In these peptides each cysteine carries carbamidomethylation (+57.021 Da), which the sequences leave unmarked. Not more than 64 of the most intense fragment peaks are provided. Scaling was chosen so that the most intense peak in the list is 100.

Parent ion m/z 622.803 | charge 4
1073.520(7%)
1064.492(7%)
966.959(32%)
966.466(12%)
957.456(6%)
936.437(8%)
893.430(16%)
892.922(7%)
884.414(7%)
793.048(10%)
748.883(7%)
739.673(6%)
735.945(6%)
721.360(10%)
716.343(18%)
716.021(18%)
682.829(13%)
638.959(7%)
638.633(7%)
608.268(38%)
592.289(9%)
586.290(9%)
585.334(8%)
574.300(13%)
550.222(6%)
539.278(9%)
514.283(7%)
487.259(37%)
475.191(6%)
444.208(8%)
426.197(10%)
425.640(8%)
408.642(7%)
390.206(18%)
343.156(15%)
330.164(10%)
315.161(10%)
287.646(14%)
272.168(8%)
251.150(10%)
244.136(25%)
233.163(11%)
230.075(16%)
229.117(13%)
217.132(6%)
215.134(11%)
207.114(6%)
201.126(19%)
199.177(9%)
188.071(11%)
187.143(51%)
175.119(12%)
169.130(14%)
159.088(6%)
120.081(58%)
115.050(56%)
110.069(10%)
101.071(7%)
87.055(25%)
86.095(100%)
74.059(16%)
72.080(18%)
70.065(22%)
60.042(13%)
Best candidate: [+43.0058]-ADITLFEVHLHDGFEFSPTNR
Confidence in the match: good
Other contenders: none
Modifications: carbamylation on the N-terminus
Formula: C112H162N30O35
Calculated mass: 2487.1819 Da
Bonds covered: 11 of 20
Order not fixed by the main ion series: E7-E15, T19-N20
Assignments: [(70.065, "imm(P)"), (72.080, "imm(V)"), (74.059, "imm(T)"), (86.095, "imm(L/I)"), (87.055, "a1"), (110.069, "imm(H)"), (115.050, "b1"), (120.081, "imm(F)"), (175.119, "y1"), (229.117, "int DI"), (230.075, "b2"), (244.136, "y4(2+)"), (251.150, "int HL"), (287.646, "y5(2+)"), (315.161, "a3"), (330.164, "int DIT"), (343.156, "b3"), (390.206, "y3"), (426.197, "b4-H2O"), (444.208, "b4"), (487.259, "y4"), (539.278, "b5-H2O"), (574.300, "y5"), (716.021, "y18(3+)"), (721.360, "y6"), (884.414, "b15(2+)"), (892.922, "y15(2+)"), (957.456, "y16-H2O(2+)"), (966.466, "y16(2+)"), (1073.520, "y18(2+)")]

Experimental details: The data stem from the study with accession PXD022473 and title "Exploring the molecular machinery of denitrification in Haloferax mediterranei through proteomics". organism=Haloferax mediterranei ATCC 33500. Recorded for this sample: strain: R-4 (ATCC 33500); material: membrane fraction (detergent micelles); genotype: wild type; treatment: anaerobic with 50 mM nitrate (denitrifying); time: 6 days anaerobic incubation; medium: 20% salt water with 0.5% yeast extract; extract: Triton X-100 solubilised membrane proteins; method: reversed-phase peptide LC, positive ESI QTOF, Auto MS/MS. Digestion protease: trypsin. The technique used to fragment the peptides was CID.